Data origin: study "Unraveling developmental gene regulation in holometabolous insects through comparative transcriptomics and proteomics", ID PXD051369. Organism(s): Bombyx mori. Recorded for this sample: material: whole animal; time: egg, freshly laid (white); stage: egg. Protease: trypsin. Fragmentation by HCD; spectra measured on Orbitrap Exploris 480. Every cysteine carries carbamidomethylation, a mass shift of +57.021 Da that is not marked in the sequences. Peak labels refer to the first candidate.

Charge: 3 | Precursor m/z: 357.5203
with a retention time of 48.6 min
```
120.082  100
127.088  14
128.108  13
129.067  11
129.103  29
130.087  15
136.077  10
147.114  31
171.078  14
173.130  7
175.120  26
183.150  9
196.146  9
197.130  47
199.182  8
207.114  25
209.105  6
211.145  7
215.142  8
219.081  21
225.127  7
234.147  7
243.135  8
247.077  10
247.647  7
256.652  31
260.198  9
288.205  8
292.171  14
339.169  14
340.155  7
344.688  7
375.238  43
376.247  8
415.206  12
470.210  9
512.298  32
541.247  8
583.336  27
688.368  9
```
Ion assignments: 175.120 (y1), 288.205 (y2), 375.238 (y3), 512.298 (y4), 256.652 (y4++), 583.336 (y5), 292.171 (y5++), 415.206 (y7++), 247.647 (y4-H2O++), 225.127 (b2-NH3), 339.169 (b3-H2O), 340.155 (b3-NH3), 470.210 (b4-H2O), 541.247 (b5-H2O)
Proposed peptide: QLDMAHSLR - 0.99
Formula: C44H75N15O14S
Precursor error: +4.9 ppm
Protein match: Phosphoribosylaminoimidazole carboxylase (732910, Q1HQ66)
Residues: 406-414
Organism: Bombyx mori
Order not fixed by the main ion series: Q1-L2, D3-M4